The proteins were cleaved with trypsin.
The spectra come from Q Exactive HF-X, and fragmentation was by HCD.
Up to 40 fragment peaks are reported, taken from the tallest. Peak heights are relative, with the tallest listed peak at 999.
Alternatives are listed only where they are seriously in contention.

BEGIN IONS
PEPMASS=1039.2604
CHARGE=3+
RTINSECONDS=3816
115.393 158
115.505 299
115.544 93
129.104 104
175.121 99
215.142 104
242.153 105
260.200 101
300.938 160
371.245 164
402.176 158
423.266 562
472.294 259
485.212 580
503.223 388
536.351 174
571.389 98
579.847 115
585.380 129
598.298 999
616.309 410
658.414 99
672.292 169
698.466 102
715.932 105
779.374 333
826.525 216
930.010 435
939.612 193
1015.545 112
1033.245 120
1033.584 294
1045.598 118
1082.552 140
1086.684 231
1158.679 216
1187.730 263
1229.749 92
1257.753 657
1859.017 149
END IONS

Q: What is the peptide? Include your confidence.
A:
- FTSPVRPFILVPSEDDKTFIQLITPVR (0.99)

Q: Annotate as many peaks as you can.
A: y1 at 175.121, int. IT at 215.142, int. IQ at 242.153, y3 at 371.245, y4 at 472.294, b10^2 at 579.847, y5 at 585.380, y11^2 at 658.414, int. PSEDDK at 672.292, y6 at 698.466, y12^2 at 715.932, y7 at 826.525, y16^2 at 930.010, y8 at 939.612, b18^2 at 1015.545, p-17^3 at 1033.584, b9 at 1045.598, y9 at 1086.684, b10 at 1158.679, y10 at 1187.730, b11 at 1257.753, y16 at 1859.017